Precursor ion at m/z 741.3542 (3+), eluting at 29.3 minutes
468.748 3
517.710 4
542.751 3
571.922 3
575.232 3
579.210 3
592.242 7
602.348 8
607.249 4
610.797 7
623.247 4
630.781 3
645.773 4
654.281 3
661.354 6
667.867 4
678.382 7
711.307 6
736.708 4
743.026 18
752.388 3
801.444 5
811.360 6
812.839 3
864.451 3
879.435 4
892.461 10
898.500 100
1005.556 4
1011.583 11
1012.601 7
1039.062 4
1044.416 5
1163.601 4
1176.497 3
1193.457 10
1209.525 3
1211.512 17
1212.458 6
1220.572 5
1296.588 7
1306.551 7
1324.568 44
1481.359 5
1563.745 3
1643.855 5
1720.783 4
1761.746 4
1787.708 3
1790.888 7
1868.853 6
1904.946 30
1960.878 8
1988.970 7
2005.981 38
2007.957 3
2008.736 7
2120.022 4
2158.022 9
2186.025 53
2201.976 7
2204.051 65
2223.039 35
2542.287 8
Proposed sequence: DTTNM(ox)GQHYFLPQAVQIDK [99%]
Molecular formula: C97H148N26O32S; Precursor mass error: -3.0 ppm; Intensity explained: 42%; Cleavages seen: 9 of 18
Peak annotations:
| m/z | ion |
|---|---|
| 898.500 | y8 |
| 1324.568 | b11 |
| 2005.981 | y17 |
| 1904.946 | y16 |
| 1011.583 | y9 |
| 1193.457 | b10-H2O |
| 602.348 | y5 |
| 1790.888 | y15 |
| 1306.551 | b11-H2O |
| 1988.970 | y17-NH3 |
| 661.354 | y11++ |
| 711.307 | b12++ |
| 1643.855 | y14 |
| 801.444 | y7 |
| 579.210 | b5 |
| 654.281 | b11-NH3++ |

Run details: Organism: Phytophthora nicotianae. Sample conditions: material: zoospore cell body membrane fraction; time: zoospore stage; medium: V8 liquid medium, then 2% water agar for 7 days, zoospores released in water; extract: membrane-enriched (Mem-PER), SDS-PAGE gel band in-gel tryptic digest. Digestion of the proteins employed trypsin. Instrument used: timsTOF Pro.